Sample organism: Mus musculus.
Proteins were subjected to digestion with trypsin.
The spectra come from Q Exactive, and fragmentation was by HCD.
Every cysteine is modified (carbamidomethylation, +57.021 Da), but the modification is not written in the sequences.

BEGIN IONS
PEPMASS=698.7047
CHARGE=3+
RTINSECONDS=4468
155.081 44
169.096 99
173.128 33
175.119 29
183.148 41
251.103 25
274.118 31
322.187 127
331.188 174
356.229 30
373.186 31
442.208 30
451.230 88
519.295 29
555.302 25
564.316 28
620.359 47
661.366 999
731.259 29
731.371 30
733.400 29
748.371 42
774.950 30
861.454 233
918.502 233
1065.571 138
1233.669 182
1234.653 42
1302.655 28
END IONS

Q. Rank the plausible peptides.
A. GPSTYK(gg)IPAFGSIPIEFR
How sure: 0.99
Other possibilities: none

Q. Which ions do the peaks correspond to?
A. 155.081: b2; 169.096: internal-PA; 175.119: y1; 322.187: y2; 331.188: y5++; 356.229: internal-K(gg)I; 373.186: internal-PAFG; 451.230: y3; 519.295: internal-YK(gg)I; 564.316: y4; 661.366: y5; 748.371: b6; 861.454: b7; 918.502: y8; 1065.571: y9; 1233.669: y11; 1302.655: b12-H2O

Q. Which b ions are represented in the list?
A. b2, b6 and b7.

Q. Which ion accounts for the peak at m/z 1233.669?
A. Peak m/z 1233.669 -> y11: the last 11 residues (PAFGSIPIEFR), charge 1+.

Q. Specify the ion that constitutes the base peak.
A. m/z 661.366 is assigned as y5, that is, the last 5 residues (PIEFR), charge 1+.